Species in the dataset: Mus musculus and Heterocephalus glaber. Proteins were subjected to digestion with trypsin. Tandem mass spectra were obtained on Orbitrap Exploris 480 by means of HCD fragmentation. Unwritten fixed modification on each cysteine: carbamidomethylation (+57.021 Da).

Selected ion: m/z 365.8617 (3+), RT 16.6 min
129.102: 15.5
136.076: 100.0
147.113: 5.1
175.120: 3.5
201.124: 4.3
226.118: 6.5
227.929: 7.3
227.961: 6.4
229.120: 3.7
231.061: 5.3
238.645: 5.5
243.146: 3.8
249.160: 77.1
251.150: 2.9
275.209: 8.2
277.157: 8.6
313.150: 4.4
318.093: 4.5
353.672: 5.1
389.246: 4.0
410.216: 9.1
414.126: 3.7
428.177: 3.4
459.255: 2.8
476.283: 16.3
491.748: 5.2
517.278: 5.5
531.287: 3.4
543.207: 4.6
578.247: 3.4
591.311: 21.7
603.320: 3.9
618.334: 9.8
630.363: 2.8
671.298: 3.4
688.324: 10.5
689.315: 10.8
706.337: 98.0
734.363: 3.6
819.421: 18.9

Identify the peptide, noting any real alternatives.
IYIDDSNKK
Chance of being right: 0.99

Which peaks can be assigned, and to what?
129.102 -> y1-18 | 136.076 -> immonium Y | 147.113 -> y1 | 201.124 -> int(ID-28) | 229.120 -> int(ID) | 231.061 -> int(DD) | 238.645 -> y4^2 | 243.146 -> int(NK) | 249.160 -> a2 | 275.209 -> y2 | 277.157 -> b2 | 318.093 -> int(DDS) | 353.672 -> y6^2 | 389.246 -> y3 | 410.216 -> y7^2 | 459.255 -> y4-17 | 476.283 -> y4 | 491.748 -> y8^2 | 591.311 -> y5 | 688.324 -> y6-18 | 689.315 -> b6-18 | 706.337 -> y6 | 819.421 -> y7